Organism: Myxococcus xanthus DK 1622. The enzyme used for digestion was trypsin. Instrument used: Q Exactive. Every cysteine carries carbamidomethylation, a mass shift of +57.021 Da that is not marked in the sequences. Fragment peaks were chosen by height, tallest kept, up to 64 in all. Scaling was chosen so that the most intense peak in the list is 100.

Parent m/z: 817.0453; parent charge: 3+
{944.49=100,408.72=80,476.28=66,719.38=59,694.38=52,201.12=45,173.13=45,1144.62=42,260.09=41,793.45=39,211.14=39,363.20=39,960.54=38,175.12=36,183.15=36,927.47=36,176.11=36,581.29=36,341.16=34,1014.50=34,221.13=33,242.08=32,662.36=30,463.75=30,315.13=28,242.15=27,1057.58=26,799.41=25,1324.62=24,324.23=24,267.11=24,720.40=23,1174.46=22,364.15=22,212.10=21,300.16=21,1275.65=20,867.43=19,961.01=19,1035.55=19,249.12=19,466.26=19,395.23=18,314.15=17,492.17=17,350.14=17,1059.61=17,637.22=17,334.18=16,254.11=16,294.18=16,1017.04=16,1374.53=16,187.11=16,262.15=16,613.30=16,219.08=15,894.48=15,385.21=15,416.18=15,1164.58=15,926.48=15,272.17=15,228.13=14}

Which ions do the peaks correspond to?
y1 175.12, y2 262.15, y3 363.20, y4 476.28, y5 662.36, y6 719.38, y7^2 408.72, y8 944.49, y9 1057.58, y10 1144.62, y11 1275.65, b3 260.09, b5 492.17, b11 1174.46, y7-NH3 799.41, y8-H2O 926.48, y8-NH3 927.47, y8-H2O^2 463.75, b3-H2O 242.08, b6-H2O 637.22, b13-H2O 1374.53, internal SL-CO 173.13, internal SL 201.12, internal MS 219.08, internal LQ 242.15, internal YGL 334.18, internal PGW 341.16, internal YGE 350.14

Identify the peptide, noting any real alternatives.
1. GSDMTYGEYGLMSLQPGWITSR	high, 99%

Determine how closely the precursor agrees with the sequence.
Calculated m/z 817.0436 implies an error of +2.1 ppm.

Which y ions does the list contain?
y1, y2, y3, y4, y5, y6, y7, y8, y9, y10 and y11.

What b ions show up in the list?
b3, b5 and b11.

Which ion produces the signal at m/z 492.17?
At m/z 492.17: b5, corresponding to the first 5 residues (GSDMT), charge 1+.